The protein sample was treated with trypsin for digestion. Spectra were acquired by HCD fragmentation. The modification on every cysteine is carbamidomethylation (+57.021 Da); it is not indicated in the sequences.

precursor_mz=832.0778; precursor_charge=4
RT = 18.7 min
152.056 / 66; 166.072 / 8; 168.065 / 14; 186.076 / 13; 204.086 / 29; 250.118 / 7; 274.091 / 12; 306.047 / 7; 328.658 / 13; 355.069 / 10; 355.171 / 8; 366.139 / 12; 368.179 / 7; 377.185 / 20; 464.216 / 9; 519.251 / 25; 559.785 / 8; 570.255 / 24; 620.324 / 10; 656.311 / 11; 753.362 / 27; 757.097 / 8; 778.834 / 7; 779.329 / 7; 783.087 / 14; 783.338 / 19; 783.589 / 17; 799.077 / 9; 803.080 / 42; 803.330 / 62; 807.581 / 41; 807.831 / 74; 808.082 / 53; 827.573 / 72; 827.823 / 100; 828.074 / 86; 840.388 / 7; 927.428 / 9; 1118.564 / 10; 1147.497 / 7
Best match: ERS[+79.9663]PEGPREEEAAGGEEES[+79.9663]PDSSPHGEASR, probability 50%; else something unlisted, probability 50%
Measured neutral mass: 3324.282 Da
Identified fragments: 328.66 y6++, 355.17 b3-H3PO4+, 377.19 y7++, 464.22 y9++, 519.25 y5+, 570.26 y11++, 656.31 y6+, 753.36 y7+, 807.58 p-H3PO4++++, 807.83 b15-H2O++, 827.57 p-H2O++++, 827.82 p-NH3++++, 828.07 p-NH3++++ isotope, 840.39 y8+, 927.43 y9+